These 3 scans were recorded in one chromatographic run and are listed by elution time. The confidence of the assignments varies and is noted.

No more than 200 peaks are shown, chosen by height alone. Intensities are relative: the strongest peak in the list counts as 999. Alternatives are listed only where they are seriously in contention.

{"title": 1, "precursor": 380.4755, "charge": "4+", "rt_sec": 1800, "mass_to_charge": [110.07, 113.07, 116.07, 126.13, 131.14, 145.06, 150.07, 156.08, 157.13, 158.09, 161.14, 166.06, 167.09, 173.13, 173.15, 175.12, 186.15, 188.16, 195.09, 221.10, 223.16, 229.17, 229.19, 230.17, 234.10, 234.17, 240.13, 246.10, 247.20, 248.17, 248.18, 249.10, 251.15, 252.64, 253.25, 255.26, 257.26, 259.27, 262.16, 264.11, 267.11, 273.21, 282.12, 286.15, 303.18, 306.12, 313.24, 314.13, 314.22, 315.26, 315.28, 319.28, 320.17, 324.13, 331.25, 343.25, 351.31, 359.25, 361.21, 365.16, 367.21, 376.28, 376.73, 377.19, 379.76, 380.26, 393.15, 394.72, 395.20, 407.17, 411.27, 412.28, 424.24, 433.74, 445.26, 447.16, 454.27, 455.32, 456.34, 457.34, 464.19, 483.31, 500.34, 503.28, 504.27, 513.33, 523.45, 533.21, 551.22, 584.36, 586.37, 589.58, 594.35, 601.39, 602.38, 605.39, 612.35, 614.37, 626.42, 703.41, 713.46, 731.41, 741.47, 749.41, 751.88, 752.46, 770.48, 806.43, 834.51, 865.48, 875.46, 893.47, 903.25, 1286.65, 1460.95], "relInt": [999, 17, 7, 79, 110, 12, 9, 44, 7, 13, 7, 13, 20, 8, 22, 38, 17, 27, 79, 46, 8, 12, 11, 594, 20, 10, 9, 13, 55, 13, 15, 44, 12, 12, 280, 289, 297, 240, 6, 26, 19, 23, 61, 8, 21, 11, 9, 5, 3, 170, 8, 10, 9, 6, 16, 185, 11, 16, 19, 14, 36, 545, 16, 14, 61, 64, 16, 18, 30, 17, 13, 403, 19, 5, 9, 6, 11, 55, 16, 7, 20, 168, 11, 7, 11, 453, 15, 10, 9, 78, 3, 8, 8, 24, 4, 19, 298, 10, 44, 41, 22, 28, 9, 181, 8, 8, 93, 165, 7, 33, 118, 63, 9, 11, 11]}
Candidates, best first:
#1 (tmt)-LS(-h2o)AEHGSLHK(tmt) 90%
Assigned peaks: 376.28 y1 | 513.33 y2 | 626.42 y3 | 713.46 y4 | 770.48 y5 | 454.27 y6^2 | 303.18 y6^3 | 343.25 b1 | 412.28 b2 | 483.31 b3 | 612.35 b4 | 749.41 b5 | 806.43 b6 | 893.47 b7 | 359.25 y1-NH3 | 752.46 y5-H2O | 376.73 y5-H2O^2 | 445.26 y6-H2O^2 | 594.35 b4-H2O | 731.41 b5-H2O | 394.72 b6-H2O^2 | 875.46 b7-H2O | 315.26 a1 | 455.32 a3 | 584.36 a4 | 865.48 a7 | 145.06 internal GS | 167.09 internal HG-CO | 195.09 internal HG | 223.16 internal LH-CO | 249.10 internal EH-H2O | 251.15 internal LH | 264.11 internal HGS-H2O | 267.11 internal EH | 282.12 internal HGS | 306.12 internal EHG-H2O | 324.13 internal EHG | 395.20 internal HGSL | 407.17 internal S(-h2o)AEH | 110.07 immonium H | 230.17 tag ion | 126.13 reporter ion | 131.14 reporter ion

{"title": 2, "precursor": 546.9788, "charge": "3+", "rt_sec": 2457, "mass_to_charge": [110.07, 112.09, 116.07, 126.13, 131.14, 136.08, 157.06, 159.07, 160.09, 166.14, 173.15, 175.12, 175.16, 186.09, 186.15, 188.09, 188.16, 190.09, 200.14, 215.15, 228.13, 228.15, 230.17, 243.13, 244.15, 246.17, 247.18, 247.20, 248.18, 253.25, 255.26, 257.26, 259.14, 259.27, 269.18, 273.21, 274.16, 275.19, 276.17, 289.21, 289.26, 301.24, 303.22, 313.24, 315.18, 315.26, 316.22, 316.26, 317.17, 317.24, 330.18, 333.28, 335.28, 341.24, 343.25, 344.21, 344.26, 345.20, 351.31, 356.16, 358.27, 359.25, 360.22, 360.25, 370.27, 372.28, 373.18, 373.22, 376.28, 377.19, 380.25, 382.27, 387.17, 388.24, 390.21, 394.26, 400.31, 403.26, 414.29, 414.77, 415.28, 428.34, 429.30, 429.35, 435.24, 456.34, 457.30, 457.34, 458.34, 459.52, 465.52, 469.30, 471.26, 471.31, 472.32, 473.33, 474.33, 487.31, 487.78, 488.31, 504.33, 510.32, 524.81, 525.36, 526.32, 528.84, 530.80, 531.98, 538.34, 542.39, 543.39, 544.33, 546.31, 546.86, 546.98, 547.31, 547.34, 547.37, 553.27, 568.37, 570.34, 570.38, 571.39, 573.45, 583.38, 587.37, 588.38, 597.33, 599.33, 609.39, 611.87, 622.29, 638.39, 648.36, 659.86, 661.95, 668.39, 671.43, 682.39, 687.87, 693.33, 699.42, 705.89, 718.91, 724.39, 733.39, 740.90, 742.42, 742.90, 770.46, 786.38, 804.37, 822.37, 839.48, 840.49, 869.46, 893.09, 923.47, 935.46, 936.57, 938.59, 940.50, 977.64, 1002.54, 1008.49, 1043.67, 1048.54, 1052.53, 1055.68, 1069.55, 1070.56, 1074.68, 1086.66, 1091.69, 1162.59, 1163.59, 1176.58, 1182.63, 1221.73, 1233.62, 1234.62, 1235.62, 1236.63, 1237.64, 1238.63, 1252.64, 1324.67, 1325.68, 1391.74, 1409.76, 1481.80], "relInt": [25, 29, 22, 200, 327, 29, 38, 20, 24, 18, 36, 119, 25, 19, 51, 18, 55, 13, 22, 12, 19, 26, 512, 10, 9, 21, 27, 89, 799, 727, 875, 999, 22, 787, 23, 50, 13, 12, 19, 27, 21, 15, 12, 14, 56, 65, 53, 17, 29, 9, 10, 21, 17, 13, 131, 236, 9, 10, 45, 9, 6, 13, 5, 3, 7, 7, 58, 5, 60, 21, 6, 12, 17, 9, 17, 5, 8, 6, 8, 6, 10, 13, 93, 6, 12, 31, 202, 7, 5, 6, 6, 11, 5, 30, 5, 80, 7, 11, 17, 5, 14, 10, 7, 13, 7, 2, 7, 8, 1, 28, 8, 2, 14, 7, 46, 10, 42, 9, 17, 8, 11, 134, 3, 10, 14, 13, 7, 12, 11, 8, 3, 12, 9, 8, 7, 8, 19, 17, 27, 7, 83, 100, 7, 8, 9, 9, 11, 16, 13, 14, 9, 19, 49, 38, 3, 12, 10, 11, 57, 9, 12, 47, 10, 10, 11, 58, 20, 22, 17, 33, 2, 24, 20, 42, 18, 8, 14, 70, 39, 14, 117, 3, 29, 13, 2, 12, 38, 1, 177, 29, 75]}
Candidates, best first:
#1 (tmt)-NILEAS(fo)YNTK(tmt) 20%
#2 (tmt)-NILEASYNT(fo)K(tmt) 10%
The site of the modification is ambiguous.
Assigned peaks for the leading candidate: 376.28 y1 | 869.46 y5 | 435.24 y5^2 | 1069.55 y7 | 648.36 y9^2 | 344.21 b1 | 457.30 b2 | 570.38 b3 | 699.42 b4 | 770.46 b5 | 1048.54 b7 | 1162.59 b8 | 358.27 y1-H2O | 359.25 y1-NH3 | 923.47 y6-NH3 | 316.22 a1 | 429.30 a2 | 542.39 a3 | 671.43 a4 | 546.98 precursor^3 | 136.08 immonium Y | 230.17 tag ion | 126.13 reporter ion | 131.14 reporter ion | 360.25 y1-NH3+i | 543.39 a3+i | 547.31 precursor^3+i | 571.39 b3+i | 1070.56 y7+i | 1163.59 b8+i

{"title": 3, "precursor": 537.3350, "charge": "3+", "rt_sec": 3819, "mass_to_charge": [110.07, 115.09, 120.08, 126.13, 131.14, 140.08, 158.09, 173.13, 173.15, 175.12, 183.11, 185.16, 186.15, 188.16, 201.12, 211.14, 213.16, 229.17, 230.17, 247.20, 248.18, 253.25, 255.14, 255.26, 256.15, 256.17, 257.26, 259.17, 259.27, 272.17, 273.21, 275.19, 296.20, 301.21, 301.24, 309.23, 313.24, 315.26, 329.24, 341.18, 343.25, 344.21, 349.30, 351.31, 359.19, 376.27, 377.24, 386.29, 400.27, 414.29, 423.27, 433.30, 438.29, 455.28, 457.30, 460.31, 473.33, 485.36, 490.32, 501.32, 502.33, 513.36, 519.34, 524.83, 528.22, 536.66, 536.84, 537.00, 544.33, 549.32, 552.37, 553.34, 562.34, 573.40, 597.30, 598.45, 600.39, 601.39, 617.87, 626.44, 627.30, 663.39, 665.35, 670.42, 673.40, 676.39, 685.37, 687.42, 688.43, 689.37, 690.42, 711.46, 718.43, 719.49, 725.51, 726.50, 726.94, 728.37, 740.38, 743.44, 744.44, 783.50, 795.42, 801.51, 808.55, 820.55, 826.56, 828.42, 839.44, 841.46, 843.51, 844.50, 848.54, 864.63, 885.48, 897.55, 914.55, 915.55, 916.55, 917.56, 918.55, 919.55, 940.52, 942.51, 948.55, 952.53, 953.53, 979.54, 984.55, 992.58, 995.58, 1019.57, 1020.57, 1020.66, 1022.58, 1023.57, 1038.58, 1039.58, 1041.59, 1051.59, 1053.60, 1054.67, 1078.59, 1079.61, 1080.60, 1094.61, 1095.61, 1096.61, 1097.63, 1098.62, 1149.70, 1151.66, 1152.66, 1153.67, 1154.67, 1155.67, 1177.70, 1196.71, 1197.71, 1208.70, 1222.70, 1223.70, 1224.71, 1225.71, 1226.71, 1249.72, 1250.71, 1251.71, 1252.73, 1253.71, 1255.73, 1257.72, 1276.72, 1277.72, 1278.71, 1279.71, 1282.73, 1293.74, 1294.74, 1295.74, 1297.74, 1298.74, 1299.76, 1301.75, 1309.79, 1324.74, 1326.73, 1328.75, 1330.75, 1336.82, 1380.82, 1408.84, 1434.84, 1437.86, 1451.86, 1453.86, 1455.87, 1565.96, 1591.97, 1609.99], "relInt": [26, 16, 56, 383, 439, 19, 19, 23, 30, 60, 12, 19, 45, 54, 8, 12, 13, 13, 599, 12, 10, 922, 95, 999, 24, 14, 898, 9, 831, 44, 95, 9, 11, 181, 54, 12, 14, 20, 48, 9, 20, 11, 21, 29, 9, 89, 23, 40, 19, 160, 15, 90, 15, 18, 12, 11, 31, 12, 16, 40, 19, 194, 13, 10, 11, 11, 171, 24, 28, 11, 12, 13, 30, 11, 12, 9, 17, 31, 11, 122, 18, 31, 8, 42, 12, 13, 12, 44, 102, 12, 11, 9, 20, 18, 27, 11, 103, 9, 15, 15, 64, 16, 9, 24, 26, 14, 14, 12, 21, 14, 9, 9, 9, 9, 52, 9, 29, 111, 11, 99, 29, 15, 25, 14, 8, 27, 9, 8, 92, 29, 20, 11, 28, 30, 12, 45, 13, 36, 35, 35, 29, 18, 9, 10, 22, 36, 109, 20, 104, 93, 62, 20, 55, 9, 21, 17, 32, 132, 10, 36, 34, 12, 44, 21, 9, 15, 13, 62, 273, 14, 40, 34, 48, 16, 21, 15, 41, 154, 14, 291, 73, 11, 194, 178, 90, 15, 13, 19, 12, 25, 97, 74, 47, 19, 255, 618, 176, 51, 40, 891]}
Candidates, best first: no peptide assigned

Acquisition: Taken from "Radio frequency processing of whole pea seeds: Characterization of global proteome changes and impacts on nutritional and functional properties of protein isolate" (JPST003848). Sampled organism(s): Lathyrus oleraceus subsp. oleraceus. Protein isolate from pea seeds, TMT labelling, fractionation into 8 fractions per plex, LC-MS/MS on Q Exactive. Experimental condition: material: seed protein isolate. The protein sample was treated with trypsin for digestion. Data acquired on Q Exactive.